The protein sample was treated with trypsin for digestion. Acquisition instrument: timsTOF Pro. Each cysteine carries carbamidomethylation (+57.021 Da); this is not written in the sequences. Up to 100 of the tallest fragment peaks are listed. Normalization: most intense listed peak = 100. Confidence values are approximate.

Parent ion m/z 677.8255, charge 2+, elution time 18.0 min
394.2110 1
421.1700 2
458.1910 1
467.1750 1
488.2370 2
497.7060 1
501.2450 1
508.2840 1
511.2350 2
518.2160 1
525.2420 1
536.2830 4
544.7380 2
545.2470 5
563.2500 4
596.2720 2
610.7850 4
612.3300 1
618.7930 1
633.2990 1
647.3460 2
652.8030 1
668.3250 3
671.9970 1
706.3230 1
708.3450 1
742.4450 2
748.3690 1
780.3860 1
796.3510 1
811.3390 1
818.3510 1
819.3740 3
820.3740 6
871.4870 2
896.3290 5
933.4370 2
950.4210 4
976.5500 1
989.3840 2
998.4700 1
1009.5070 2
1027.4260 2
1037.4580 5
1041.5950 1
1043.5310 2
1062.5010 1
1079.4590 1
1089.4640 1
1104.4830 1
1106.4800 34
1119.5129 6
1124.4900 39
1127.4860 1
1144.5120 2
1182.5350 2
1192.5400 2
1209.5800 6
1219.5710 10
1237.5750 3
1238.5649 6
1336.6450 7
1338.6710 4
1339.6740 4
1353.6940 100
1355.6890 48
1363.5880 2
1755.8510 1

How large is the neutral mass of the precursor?
By the relation M = (m/z − 1.00728) × 2, M is 1353.636 Da.

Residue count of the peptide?
It has 13 residues.

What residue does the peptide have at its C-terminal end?
It is valine (V).

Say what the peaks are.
[(819.3740, "y(8)+"), (1144.5120, "y(11)+ +TSH"), (536.2830, "b(5)+"), (748.3690, "b(7)+ +PD"), (950.4210, "b(9)+ +DS"), (1037.4580, "b(10)+ +S"), (1124.4900, "b(11)+ +S"), (1237.5750, "b(12)+ +L"), (1106.4800, "b(11)-H2O+"), (1219.5710, "b(12)-H2O+"), (1209.5800, "a(12)+")]

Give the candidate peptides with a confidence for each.
PITSHPDDSSSLV
Certainty: 0.99
Not ruled out: none close

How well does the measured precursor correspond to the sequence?
Referenced to the computed m/z of 677.8279, the error is -3.5 ppm.

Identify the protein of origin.
Palmitoyltransferase (AM587_10017592, A0A0W8D6G2), residues 627 to 639.

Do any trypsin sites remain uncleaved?
Missed cleavages: none.